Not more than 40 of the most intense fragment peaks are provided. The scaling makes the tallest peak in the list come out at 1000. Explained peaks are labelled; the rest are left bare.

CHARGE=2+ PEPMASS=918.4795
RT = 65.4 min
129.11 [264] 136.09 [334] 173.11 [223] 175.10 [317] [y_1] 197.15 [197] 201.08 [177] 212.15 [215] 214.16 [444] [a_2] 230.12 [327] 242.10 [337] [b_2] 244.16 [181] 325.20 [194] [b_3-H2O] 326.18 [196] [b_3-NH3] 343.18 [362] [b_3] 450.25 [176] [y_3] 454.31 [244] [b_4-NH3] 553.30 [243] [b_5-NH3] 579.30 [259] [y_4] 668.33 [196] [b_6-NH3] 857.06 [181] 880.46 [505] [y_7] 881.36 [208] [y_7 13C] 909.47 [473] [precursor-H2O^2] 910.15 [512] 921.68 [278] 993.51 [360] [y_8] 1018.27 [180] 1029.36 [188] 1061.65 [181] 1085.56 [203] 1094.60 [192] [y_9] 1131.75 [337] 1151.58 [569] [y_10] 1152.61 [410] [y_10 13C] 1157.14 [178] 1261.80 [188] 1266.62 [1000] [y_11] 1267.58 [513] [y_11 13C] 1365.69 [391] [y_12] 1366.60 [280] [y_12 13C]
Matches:
  QLTQVDGTLSTIEFQR [confident]
Mods: none
Theoretical neutral mass: 1834.9425 Da
Precursor mass error: +1.1 ppm
Intensity explained: 64%
Backbone bonds with an ion: 11 of 15
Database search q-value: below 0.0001
Protein: Charged multivesicular body protein 4c (Chmp4c, Q9D7F7)
Species: Mus musculus
Order not fixed by the main ion series: Q1-L2, S10-I12, F14-Q15

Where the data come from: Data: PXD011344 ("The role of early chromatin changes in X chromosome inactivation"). The sample was prepared from Mus musculus. Conditions of this sample: strain: TX1072 female embryonic stem cell line or derived clone; material: embryonic stem cell nuclear extract; extract: anti-FLAG immunoprecipitation, on-bead digest. Cleavage enzyme: trypsin. Fragmentation was carried out by HCD, with Orbitrap Fusion as the instrument. Fragment masses are of low resolution, good to about 0.5 m/z.